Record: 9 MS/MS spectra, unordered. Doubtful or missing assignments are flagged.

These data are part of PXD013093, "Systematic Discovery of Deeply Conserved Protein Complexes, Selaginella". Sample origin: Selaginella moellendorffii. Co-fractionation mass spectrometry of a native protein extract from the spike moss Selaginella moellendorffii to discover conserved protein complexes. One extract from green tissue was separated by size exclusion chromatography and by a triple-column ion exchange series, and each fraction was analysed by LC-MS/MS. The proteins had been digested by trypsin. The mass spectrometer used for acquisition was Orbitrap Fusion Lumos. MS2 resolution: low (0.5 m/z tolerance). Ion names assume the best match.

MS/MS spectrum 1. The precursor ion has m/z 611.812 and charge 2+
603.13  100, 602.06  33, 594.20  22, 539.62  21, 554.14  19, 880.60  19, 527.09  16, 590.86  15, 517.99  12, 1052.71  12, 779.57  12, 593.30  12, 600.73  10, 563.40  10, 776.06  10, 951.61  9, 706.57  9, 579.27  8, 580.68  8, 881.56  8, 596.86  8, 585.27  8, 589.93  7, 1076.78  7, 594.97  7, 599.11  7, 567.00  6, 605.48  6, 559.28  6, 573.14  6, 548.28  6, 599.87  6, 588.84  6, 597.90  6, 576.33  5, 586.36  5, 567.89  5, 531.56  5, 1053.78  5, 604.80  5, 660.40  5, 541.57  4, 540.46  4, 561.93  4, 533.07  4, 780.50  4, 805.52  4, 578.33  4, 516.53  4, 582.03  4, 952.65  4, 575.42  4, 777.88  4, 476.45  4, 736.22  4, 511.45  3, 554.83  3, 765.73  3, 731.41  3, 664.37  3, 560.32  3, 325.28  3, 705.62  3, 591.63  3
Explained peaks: y4 476.45 | y5 +S 563.40 | y7 +DT 779.57 | y8 +T 880.60 | y9 +A 951.61 | y10 +T 1052.71 | y10++ 527.09 | b7 660.40 | b11 1076.78 | y10-H2O++ 517.99 | b4-H2O 325.28 | p-H2O++ 603.13 | y7 isotope 780.50 | y8 isotope 881.56 | y9 isotope 952.65 | y10 isotope 1053.78
Top hit: GITATDTSTEVK [firm]
PTMs: none; Residues the ladder does not order: G1-I2, D6-T7, T9-V11

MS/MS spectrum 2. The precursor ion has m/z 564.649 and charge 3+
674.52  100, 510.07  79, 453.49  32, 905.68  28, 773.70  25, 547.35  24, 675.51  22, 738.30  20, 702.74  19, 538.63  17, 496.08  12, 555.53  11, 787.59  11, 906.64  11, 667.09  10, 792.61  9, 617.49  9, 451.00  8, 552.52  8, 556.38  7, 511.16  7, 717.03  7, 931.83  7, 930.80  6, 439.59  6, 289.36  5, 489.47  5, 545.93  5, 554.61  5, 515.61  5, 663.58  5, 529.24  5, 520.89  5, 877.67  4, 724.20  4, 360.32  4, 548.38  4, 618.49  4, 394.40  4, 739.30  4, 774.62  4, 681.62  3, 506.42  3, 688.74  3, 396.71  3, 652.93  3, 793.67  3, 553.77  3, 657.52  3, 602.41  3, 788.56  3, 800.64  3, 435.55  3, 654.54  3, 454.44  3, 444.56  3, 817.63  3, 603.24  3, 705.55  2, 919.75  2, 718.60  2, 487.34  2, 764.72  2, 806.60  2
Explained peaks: y3 +AAK 289.36 | y4 +A 360.32 | y5 +E 489.47 | y6 +Q 617.49 | y7 +G 674.52 | y8 +L 787.59 | y8++ 394.40 | y9++ +L 451.00 | b6 663.58 | b7 +E 792.61 | b8 +L 905.68 | b8++ 453.49 | b9++ +L 510.07 | b10++ +G 538.63 | b12++ +QE 667.09 | b13++ +A 702.74 | b14++ +A 738.30 | b15++ +A 773.70 | y6 isotope 618.49 | y7 isotope 675.51 | y8 isotope 788.56 | b7 isotope 793.67 | b8 isotope 906.64
Top hit: LHEALVELLGQEAAAK [firm]
PTMs: none; Residues the ladder does not order: L1-V6

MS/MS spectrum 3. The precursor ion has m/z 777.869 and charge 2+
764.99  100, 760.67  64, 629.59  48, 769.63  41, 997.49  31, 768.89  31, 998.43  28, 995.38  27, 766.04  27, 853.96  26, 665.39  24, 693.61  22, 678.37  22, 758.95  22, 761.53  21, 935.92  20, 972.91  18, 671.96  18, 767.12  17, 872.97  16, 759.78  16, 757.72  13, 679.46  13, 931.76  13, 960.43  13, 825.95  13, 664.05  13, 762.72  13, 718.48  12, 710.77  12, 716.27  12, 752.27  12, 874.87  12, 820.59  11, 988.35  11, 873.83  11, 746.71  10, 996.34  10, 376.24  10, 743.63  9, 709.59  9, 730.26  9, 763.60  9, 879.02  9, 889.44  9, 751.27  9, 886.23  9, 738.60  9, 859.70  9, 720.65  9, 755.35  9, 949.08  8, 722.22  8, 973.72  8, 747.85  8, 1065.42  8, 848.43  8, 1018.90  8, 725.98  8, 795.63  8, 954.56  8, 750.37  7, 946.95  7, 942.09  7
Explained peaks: y3 +SNR 376.24 | b10 995.38 | p-H2O++ 768.89 | p-NH3++ 769.63 | b10 isotope 996.34
Top hit: (+42.01)-ASNANGGFFSAISNR [good]
PTMs: acetylation on the N-terminus; Residues the ladder does not order: A1-S10, A11-I12, S13-R15

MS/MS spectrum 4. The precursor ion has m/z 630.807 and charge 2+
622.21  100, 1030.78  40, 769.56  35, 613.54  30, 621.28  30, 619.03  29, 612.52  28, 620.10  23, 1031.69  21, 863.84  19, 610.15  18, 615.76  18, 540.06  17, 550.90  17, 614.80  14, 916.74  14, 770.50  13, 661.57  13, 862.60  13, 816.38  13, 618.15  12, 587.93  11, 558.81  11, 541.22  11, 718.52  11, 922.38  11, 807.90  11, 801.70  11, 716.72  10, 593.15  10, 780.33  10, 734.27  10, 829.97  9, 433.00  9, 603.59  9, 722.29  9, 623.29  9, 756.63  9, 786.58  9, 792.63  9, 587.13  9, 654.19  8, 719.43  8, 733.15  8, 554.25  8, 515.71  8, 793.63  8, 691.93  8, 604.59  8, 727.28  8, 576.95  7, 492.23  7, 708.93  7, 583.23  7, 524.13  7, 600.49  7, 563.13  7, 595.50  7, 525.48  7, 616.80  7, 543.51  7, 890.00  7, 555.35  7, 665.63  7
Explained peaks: y6 769.56 | y7 +F 916.74 | y8 +N 1030.78 | b4 492.23 | p-H2O++ 622.21 | y6 isotope 770.50 | y8 isotope 1031.69
Top hit: MVNFFAQEFK [firm]
PTMs: none; Residues the ladder does not order: M1-V2, F5-K10

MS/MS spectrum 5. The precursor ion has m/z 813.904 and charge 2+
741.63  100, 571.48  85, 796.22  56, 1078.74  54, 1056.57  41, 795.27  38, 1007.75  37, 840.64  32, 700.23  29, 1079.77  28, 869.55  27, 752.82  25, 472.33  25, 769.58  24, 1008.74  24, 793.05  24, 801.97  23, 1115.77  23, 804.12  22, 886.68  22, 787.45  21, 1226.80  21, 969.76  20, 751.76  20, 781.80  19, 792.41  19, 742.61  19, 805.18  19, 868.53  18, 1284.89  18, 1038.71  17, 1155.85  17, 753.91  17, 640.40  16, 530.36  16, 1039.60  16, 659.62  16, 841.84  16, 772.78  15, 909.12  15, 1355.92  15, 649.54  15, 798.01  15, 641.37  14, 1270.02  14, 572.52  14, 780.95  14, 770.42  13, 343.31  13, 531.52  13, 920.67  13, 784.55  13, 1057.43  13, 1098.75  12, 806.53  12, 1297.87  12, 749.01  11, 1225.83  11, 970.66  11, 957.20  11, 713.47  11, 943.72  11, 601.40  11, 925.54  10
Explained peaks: y3 +APR 343.31 | y4 +E 472.33 | y5 +V 571.48 | y7 +GI 741.63 | y8 +V 840.64 | y9 +E 969.76 | y10 +E 1098.75 | y13++ +EGN 700.23 | b7 787.45 | b8 +V 886.68 | b9 +G 943.72 | b10 +I 1056.57 | b11 +V 1155.85 | b12 +E 1284.89 | b13 +A 1355.92 | b6-H2O 640.40 | b7-H2O 769.58 | b8-H2O 868.53 | b8-NH3 869.55 | b9-H2O 925.54 | b10-H2O 1038.71 | y5 isotope 572.52 | y7 isotope 742.61 | y9 isotope 970.66 | b10 isotope 1057.43
Top hit: EVEGNEEVGIVEAPR [firm]
PTMs: none; Residues the ladder does not order: E1-V2, E3-N5, P14-R15

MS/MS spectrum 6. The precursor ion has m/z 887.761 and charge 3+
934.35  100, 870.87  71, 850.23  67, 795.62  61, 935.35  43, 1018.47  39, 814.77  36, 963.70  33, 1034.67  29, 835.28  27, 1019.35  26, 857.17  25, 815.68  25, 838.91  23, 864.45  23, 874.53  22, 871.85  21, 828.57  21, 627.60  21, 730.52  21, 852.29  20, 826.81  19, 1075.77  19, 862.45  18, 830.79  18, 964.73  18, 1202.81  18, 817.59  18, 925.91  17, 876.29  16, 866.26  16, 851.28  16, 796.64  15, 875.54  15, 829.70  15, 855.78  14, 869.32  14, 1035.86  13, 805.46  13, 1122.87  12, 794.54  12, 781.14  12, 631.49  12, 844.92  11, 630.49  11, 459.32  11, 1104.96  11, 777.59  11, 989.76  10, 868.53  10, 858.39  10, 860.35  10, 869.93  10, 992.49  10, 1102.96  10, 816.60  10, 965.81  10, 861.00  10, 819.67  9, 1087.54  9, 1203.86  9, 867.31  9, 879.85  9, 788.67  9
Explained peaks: y7 631.49 | y9 +GE 817.59 | y12 +SGN 1075.77 | y16++ 730.52 | y18++ +PA 814.77 | y19++ +A 850.23 | y21++ +PA 934.35 | y23++ +PA 1018.47 | b4 459.32 | b8 795.62 | b10 +PA 963.70 | b11 +A 1034.67 | b13 +PA 1202.81 | b19++ 866.26 | b25++ 1122.87 | b8-H2O 777.59 | b8 isotope 796.64 | b10 isotope 964.73 | b11 isotope 1035.86 | b13 isotope 1203.86
Top hit: IEESPAPAPAAPAPASESGNGEAAAEAAK [good]
PTMs: none; Residues the ladder does not order: I1-S4, P5-A6, P7-A8, P9-A10, P12-A13, P14-E17, S18-G19, G21-E22, E26-K29

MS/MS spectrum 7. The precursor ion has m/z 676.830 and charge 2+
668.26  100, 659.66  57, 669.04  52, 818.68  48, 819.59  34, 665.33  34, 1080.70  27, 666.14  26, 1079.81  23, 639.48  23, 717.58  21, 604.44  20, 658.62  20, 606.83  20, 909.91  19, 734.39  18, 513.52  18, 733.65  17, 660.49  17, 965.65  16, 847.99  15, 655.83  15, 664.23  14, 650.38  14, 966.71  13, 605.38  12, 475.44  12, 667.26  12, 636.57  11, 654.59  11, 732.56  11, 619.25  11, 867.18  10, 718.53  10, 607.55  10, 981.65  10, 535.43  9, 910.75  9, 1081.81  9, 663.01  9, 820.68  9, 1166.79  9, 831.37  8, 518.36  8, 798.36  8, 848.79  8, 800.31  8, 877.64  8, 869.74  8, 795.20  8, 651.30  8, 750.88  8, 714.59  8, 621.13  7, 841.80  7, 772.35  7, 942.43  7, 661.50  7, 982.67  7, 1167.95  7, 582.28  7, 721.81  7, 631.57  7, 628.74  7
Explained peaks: y4 475.44 | y5 +E 604.44 | y6 +L 717.58 | y7 +T 818.68 | y8 +F 965.65 | y9 +N 1079.81 | y10 +S 1166.79 | b4 535.43 | b5 +T 636.57 | b4-NH3 518.36 | b6-NH3 732.56 | p-H2O++ 668.26 | y6 isotope 718.53 | y10 isotope 1167.95
Top hit: WSNFTLEEQAK [firm]
PTMs: none; Residues the ladder does not order: E8-K11

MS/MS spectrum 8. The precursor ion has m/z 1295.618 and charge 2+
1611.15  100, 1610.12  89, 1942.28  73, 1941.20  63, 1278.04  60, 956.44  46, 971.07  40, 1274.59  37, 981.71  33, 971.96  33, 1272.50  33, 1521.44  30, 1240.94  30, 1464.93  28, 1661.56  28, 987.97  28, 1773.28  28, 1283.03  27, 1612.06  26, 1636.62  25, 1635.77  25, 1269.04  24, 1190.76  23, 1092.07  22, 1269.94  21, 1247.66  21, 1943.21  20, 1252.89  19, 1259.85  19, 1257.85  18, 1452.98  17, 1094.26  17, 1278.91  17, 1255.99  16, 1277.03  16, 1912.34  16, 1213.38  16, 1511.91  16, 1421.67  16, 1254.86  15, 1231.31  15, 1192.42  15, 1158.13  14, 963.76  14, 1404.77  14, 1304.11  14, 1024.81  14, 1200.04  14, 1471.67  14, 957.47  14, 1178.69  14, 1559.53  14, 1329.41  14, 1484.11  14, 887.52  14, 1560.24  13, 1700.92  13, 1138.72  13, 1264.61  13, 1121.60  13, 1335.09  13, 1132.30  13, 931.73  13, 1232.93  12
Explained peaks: y9 1024.81 | y10 +N 1138.72 | y15 1610.12 | y16 +Y 1773.28 | y18 +PA 1941.20 | y18++ 971.07 | b10 981.71 | b15 1452.98 | b10-H2O 963.76 | y15 isotope 1611.15 | y18 isotope 1942.28
Top hit: YLGGSGDPAYPGGIFNPFGFGKDEK [good]
PTMs: none; Residues the ladder does not order: Y1-D7, P8-A9, P11-F15, P17-K25

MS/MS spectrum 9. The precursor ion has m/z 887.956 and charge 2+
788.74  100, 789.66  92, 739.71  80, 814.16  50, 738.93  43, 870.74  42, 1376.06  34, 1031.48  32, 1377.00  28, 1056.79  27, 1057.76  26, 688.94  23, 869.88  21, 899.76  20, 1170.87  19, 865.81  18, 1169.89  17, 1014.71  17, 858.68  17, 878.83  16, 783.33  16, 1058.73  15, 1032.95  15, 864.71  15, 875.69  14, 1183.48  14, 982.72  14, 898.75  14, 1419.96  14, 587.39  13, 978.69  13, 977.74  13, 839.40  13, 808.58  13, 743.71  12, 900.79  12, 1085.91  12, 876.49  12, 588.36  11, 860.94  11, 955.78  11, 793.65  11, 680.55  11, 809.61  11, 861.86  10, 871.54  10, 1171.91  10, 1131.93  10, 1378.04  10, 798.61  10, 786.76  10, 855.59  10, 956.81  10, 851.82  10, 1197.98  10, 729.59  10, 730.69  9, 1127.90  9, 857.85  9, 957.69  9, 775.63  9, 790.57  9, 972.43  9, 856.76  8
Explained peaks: y13 1376.06 | b10 982.72 | p-H2O++ 878.83 | y13 isotope 1377.00
Top hit: AEAQPSTLLADVM(+15.99)SGLR [tentative]